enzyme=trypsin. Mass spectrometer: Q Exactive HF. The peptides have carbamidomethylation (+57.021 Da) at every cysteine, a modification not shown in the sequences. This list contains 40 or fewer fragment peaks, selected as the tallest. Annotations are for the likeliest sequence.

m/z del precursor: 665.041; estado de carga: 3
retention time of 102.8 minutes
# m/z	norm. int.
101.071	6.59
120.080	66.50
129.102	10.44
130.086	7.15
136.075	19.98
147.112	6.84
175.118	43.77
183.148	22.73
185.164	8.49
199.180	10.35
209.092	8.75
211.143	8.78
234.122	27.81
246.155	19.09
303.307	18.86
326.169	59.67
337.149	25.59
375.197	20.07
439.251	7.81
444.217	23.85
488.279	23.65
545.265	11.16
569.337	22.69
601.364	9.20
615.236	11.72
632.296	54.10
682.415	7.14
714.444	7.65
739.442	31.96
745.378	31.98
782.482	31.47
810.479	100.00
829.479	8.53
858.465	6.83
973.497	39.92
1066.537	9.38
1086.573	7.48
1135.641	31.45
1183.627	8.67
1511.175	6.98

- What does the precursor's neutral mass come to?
  Applying (m/z − 1.00728) × 3 yields 1992.101 Da.

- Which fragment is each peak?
  120.080 = b2-NH3(2+); 175.118 = y1; 183.148 = internal PI-CO; 211.143 = internal PI; 326.169 = internal PID; 439.251 = internal PIDI; 444.217 = y4; 545.265 = y5; 569.337 = b5; 632.296 = y6; 682.415 = b6; 739.442 = b7; 745.378 = y7; 782.482 = a8; 810.479 = b8; 858.465 = y8; 973.497 = y9; 1086.573 = y10; 1135.641 = b11; 1183.627 = y11

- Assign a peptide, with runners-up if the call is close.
  RVEALIGAPIDIISTGPDR (confidence 99%)